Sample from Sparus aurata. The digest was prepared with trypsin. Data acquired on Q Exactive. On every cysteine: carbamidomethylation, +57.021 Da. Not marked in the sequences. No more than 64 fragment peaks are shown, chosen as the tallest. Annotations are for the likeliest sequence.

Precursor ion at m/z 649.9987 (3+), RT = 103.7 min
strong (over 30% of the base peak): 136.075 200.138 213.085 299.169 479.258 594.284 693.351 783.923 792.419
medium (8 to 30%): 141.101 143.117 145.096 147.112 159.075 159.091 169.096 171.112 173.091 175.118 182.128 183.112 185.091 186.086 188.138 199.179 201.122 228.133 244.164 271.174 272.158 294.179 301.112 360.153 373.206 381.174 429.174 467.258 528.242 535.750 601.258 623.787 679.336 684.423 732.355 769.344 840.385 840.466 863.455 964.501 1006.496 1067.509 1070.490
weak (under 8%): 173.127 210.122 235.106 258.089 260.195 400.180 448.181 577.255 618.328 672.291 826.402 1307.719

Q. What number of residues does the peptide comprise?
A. The peptide is 19 residues long.

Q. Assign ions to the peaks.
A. int(PA-CO) at 141.101, a2 at 143.117, int(AT-CO) at 145.096, y1 at 147.112, int(SA) at 159.075, int(PA) at 169.096, b2 at 171.112, int(AT) at 173.091, int(PD-CO) at 185.091, int(GQ) at 186.086, int(PD) at 213.085, int(FS) at 235.106, a3 at 271.174, int(TAV) at 272.158, y2 at 294.179, b3 at 299.169, int(N[+0.9840]GQ) at 301.112, int(PDF) at 360.153, int(PAPD) at 381.174, int(VN[+0.9840]GQ) at 400.180, int(N[+0.9840]GQF) at 448.181, b5 at 467.258, y4 at 479.258, int(PAPDF) at 528.242, y5-NH3 at 577.255, y5 at 594.284, b7 at 679.336, y6 at 693.351, y14-H2O++ at 732.355, y7 at 792.419, b8 at 826.402, y8 at 863.455, y9 at 964.501, b11-H2O at 1067.509

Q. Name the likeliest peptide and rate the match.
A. IGQPAPDFSATAVVN[+0.9840]GQFK
How sure: very high